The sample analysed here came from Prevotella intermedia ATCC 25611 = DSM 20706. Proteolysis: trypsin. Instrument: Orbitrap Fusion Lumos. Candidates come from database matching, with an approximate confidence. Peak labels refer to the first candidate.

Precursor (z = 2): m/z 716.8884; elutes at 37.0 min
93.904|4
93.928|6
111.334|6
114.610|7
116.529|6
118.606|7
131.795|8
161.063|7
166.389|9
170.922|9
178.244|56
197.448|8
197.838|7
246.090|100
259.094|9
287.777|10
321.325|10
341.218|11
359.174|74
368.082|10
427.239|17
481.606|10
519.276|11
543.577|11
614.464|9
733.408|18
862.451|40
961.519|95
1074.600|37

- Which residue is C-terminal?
  K = lysine.

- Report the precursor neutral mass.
  Mass (neutral) 1431.762 Da, computed as (m/z − 1.00728) × 2.

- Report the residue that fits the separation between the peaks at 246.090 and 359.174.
  The interval measures 113.084 and matches leucine or isoleucine (L/I), residue mass 113.084.

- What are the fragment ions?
  519.276 is y4 | 733.408 is y6 | 862.451 is y7 | 961.519 is y8 | 1074.600 is y9 | 246.090 is b2 | 359.174 is b3 | 341.218 is internal NLI

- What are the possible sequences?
  MNLIVETIDEKK - 0.99